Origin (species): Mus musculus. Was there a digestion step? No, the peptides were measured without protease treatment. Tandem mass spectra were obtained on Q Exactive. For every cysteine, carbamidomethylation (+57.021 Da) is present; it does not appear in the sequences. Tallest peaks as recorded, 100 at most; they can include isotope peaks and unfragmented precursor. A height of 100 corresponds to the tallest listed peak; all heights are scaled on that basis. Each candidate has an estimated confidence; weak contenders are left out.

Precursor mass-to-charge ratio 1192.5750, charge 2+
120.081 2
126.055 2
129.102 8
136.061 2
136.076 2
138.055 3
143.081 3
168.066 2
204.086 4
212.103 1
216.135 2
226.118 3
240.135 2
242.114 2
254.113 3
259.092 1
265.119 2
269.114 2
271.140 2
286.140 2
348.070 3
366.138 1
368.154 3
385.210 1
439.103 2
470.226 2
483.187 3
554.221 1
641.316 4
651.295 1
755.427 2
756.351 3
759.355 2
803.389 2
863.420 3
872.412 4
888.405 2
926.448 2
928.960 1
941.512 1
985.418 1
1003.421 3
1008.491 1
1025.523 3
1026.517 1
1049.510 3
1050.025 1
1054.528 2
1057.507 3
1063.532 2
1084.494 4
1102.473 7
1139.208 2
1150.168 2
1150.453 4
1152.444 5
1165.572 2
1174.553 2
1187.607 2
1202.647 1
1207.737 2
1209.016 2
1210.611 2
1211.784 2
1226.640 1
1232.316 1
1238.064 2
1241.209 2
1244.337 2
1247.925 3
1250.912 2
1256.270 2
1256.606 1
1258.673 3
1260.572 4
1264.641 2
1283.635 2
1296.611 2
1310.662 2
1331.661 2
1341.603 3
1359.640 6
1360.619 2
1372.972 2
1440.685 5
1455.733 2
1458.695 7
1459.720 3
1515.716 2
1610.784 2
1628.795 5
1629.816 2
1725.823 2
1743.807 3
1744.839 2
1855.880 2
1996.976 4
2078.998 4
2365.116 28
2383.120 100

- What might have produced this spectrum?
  {"EEEDKKEDVGTVVGIDLGTTYS": "99%"}

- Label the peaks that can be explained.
  1458.695 -> b13+ | 1102.473 -> b9+ | 1359.640 -> b12+ | 1628.795 -> b15+ | 1440.685 -> b13-H2O+ | 1996.976 -> y19+ | 641.316 -> y6+ | 1260.572 -> b11+ | 872.412 -> b16++ | 1084.494 -> b9-H2O+ | 1743.807 -> b16+ | 1341.603 -> b12-H2O+ | 1049.510 -> b20-H2O++ | 1025.523 -> y10+ | 1003.421 -> b8+ | 756.351 -> y7+ | 863.420 -> b16-H2O++ | 1725.823 -> b16-H2O+ | 888.405 -> b7+ | 286.140 -> internal-GID | 136.076 -> immonium Y | 759.355 -> b6+ | 1063.532 -> y20++ | 1515.716 -> b14+ | 269.114 -> y2+ | 926.448 -> y9+ | 1264.641 -> y13-H2O+ | 1610.784 -> b15-H2O+ | 1054.528 -> y20-H2O++ | 928.960 -> b17++ | 941.512 -> y18++ | 259.092 -> b2+ | 1050.025 -> b20-NH3++ | 385.210 -> internal-VGID | 985.418 -> b8-H2O+

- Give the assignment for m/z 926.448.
  What appears at m/z 926.448 is y9+, namely the last 9 residues (GIDLGTTYS), charge 1+.

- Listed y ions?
  y2, y6, y7, y9, y10, y18, y19 and y20.

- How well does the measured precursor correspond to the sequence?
  By calculation the m/z is 1192.5712, which means an error of +3.2 ppm.